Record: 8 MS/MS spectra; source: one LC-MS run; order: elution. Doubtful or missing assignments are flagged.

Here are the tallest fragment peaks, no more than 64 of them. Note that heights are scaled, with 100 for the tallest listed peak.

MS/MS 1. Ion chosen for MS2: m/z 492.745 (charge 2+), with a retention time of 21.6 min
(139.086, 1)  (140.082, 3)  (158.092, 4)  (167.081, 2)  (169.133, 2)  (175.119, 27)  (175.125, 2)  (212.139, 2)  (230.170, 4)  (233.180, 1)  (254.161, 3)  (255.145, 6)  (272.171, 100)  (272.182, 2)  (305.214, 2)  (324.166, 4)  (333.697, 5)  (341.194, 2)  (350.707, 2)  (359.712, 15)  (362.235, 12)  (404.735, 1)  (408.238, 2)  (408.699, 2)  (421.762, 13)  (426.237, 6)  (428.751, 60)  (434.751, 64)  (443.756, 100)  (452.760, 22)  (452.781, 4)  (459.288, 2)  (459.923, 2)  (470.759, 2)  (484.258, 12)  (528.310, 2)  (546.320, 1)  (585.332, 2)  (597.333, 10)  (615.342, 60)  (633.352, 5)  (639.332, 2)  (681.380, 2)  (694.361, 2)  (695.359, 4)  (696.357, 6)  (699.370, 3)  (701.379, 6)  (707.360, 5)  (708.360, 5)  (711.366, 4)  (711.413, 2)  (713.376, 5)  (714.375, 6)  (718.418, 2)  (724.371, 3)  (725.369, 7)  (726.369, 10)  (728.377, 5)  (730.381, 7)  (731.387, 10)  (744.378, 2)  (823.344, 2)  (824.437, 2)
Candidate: no peptide assigned

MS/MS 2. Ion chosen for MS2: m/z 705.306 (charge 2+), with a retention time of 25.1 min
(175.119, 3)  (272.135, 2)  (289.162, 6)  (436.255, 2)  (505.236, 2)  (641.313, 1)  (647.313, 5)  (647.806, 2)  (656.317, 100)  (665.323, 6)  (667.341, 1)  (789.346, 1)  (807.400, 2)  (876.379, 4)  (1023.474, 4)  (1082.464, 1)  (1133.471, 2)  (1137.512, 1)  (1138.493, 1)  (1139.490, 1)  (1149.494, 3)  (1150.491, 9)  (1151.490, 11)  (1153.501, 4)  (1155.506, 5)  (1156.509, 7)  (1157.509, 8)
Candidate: (+304.21)-MSGSAS(+79.97)SENR
Confidence: 0.95
Explained intensity: 65% | Protein: Trans-Golgi network integral membrane protein 2 (TGOLN2, O43493) | Protein's organism: Homo sapiens
Annotation:
ion	m/z
y_1+	175.12
y_2+	289.16
y_4+	505.24
b_1+	436.26
b_4+	667.34
y_2-NH3+	272.14
y_8-H3PO4+	789.35
y_9-H3PO4+	876.38
b_6-H3PO4+	807.40
b_8-H3PO4+	1023.47
b_9-H3PO4+	1137.51
prec-H3PO4++	656.32

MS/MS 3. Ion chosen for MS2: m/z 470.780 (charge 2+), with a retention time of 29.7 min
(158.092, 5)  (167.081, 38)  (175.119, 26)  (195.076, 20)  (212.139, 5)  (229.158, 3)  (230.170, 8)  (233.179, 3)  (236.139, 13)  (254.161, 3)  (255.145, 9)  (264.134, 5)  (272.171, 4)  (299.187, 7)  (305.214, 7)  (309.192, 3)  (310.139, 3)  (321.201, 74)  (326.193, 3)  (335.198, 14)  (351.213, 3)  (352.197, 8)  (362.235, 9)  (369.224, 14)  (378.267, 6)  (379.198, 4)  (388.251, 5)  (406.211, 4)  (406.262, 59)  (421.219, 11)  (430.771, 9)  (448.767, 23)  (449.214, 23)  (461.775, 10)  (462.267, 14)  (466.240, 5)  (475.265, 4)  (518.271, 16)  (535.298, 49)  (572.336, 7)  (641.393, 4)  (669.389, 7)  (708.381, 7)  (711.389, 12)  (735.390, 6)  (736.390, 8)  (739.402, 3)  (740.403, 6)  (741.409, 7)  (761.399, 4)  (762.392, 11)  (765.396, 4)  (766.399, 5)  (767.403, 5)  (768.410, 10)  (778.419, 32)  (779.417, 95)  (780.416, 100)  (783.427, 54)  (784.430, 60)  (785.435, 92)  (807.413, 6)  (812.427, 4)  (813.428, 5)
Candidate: unassigned

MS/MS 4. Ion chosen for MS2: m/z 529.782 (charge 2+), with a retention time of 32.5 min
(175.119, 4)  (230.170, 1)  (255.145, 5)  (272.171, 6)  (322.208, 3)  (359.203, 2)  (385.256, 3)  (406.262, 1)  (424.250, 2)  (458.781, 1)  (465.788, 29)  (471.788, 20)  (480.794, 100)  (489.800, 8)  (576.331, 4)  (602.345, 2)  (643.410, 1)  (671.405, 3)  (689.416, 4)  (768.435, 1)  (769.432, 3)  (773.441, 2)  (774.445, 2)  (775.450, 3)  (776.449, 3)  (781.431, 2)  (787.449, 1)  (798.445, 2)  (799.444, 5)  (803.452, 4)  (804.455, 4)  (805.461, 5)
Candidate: unidentified

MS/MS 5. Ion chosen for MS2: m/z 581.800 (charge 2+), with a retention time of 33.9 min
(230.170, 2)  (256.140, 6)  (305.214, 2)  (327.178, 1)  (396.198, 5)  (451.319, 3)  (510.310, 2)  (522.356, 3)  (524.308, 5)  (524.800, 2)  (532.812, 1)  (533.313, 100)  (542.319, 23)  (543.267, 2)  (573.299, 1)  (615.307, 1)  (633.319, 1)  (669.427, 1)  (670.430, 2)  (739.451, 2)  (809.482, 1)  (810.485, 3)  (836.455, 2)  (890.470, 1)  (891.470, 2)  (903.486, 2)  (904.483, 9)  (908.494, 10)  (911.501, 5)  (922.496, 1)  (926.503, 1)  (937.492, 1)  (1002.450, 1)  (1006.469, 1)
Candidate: no reliable match

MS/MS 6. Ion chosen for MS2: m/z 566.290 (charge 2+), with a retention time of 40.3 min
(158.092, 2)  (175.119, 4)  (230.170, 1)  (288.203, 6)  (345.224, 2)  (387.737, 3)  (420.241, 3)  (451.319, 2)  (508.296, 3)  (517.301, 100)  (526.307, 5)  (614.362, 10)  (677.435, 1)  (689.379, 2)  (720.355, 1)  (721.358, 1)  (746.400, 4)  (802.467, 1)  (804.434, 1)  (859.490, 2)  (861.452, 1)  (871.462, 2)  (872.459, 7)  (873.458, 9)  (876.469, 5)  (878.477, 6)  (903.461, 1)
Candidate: (+304.21)-DSLS(+79.97)LGR
Confidence: 0.40
Alternatives: (+304.21)-DS(+79.97)LSLGR (prob. 0.30)
Annotation, assuming the first:
ion	m/z
y_1+	175.12
y_3+	345.22
b_1+	420.24
y_1-NH3+	158.09
y_6-H3PO4+	614.36
b_4-H3PO4+	689.38
b_5-H3PO4+	802.47
b_6-H3PO4+	859.49
prec-H3PO4++	517.30

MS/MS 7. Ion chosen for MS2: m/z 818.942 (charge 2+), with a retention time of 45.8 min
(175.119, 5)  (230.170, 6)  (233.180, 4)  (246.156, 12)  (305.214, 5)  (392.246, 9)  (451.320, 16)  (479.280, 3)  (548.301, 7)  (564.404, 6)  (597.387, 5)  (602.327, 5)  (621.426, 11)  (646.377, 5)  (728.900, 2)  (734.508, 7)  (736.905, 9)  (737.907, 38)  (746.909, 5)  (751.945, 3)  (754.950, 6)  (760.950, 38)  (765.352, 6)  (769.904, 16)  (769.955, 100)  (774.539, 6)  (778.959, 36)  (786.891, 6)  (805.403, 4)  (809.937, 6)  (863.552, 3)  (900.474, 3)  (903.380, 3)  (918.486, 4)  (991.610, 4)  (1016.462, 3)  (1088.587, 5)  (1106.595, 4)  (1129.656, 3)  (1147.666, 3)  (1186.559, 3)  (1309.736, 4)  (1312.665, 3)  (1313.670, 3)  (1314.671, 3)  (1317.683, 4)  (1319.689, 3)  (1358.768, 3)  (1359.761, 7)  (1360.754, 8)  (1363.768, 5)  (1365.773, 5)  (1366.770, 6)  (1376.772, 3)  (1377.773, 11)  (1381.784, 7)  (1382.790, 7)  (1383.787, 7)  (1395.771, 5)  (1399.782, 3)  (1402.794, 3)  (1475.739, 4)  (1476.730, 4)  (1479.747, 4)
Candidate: (+304.21)-SSS(+79.97)QELGLK(+304.21)
Confidence: 0.95
Explained intensity: 38% | Protein: SPARC-like protein 1 (SPARCL1, Q14515) | Protein's organism: Homo sapiens
Annotation:
ion	m/z
y_1+	451.32
y_2+	564.40
y_3+	621.43
y_4+	734.51
y_5+	863.55
y_6+	991.61
b_1+	392.25
b_2+	479.28
b_5+	903.38
b_6+	1016.46
b_8+	1186.56
y_8-H3PO4+	1147.67
b_3-H3PO4+	548.30
b_5-H3PO4+	805.40
b_6-H3PO4+	918.49
b_8-H3PO4+	1088.59
prec-H3PO4++	769.96
prec-H2O++	809.94
tag ion	305.21

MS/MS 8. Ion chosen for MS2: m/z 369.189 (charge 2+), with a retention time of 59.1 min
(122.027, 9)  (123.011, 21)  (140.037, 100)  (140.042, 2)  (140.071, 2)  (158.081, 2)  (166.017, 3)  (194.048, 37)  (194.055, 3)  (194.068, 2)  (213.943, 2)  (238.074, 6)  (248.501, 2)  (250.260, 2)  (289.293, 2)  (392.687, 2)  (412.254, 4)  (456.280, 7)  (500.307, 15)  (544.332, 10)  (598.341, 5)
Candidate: no reliable match

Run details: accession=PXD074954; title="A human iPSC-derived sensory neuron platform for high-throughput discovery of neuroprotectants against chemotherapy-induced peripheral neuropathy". The sample was prepared from Homo sapiens. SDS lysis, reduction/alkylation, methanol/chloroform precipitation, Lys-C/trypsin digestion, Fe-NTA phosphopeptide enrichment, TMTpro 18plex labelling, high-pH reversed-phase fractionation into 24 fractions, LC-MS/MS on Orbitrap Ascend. Conditions of this sample: run type: fraction series; extract: Fe-NTA phosphopeptide enrichment; fraction: 21. Proteolysis was carried out with trypsin. Acquired on Orbitrap Ascend with HCD.